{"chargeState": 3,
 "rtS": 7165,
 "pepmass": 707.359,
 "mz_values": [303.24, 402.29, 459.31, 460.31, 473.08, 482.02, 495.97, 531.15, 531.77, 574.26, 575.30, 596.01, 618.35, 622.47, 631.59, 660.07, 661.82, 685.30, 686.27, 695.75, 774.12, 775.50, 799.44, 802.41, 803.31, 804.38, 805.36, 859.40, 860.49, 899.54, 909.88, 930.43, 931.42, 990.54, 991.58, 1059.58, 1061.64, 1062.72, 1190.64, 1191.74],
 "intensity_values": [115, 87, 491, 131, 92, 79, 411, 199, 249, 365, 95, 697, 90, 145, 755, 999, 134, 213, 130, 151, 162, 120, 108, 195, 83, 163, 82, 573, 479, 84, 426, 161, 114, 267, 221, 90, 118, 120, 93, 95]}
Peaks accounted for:
m/z 303.24: y2 +QR
m/z 402.29: y3 +V
m/z 459.31: y4 +G
m/z 574.26: y5 +D
m/z 802.41: y7 +VE
m/z 859.40: y8 +G
m/z 930.43: y9 +A
m/z 1059.58: y10 +E
m/z 618.35: b3 +(tmt)-FLQ
m/z 804.38: b5 +EG
m/z 990.54: b6 +W
m/z 495.97: b6++
m/z 1061.64: b7 +A
m/z 1190.64: b8 +E
m/z 596.01: b8++
m/z 631.59: b9++ +A
m/z 660.07: b10++ +G
m/z 774.12: b12++ +VE
m/z 909.88: b15++ +DGV
m/z 685.30: y6-H2O
m/z 622.47: b9-H2O++
m/z 460.31: y4 13C
m/z 575.30: y5 13C
m/z 803.31: y7 13C
m/z 805.36: b5 13C
m/z 931.42: y9 13C
Peptide candidates:
  (tmt)-FLQEGWAEAGVEDGVQR: 0.99
Formula: C91[13C]4H143N24[15N]O30 | Share of listed intensity explained: 76% | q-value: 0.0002 | From protein: START domain-containing protein (PAPYR_6542, A0ABQ8UKN4) | Position in protein: 16-32 | Species: Paratrimastix pyriformis | Observed mass: 2119.055 Da

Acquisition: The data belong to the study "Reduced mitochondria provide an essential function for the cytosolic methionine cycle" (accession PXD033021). Source species: Paratrimastix pyriformis. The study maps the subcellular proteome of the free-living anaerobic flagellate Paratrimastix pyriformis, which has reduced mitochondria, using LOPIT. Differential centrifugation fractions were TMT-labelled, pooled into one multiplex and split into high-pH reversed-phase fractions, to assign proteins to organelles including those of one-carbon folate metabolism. The proteins had been digested by trypsin. The spectra come from Orbitrap Fusion, and fragmentation was by CID. The fragment scans are low resolution (about ±0.5 m/z).